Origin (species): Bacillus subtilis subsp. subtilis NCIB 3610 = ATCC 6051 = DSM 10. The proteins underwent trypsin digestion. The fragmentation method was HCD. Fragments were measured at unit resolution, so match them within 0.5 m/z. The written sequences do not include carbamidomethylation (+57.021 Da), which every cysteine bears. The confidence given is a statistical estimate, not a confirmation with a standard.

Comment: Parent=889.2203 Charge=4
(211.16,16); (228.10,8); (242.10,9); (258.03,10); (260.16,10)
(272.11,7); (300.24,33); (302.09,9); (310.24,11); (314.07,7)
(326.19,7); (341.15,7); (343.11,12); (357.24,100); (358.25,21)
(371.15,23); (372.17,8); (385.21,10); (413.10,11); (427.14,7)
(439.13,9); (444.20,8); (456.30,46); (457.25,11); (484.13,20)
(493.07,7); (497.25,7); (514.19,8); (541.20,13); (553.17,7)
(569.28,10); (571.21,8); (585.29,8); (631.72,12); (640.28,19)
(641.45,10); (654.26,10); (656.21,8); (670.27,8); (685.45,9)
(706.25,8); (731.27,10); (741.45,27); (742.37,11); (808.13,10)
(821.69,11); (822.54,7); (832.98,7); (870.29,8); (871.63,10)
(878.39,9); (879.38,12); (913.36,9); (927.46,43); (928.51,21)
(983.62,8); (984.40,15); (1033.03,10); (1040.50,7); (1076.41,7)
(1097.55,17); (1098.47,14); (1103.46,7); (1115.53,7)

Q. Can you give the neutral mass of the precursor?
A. Neutral mass = 4 × (m/z − 1.00728) = 3552.852 Da.

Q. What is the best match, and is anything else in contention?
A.
#1 LADALGITDEDFHEDLPIVFGSTGIWTAIVPLK, probability 99%

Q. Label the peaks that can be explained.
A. 260.16 [y2], 357.24 [y3], 456.30 [y4], 569.28 [y5], 640.28 [y6], 741.45 [y7], 927.46 [y8], 1040.50 [y9], 1097.55 [y10], 300.24 [b3], 371.15 [b4], 484.13 [b5], 541.20 [b6], 654.26 [b7], 878.39 [b16++], 983.62 [b18++], 1033.03 [b19++], 242.10 [y2-H2O], 272.11 [a3], 343.11 [a4], 358.25 [y3 isotope], 372.17 [b4 isotope], 457.25 [y4 isotope], 641.45 [y6 isotope], 742.37 [y7 isotope], 928.51 [y8 isotope], 1098.47 [y10 isotope]

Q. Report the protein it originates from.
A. Uncharacterized isomerase YfhB (yfhB, O31570), residues 137 to 169.

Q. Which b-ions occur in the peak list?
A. b3, b4, b5, b6, b7, b16, b18 and b19.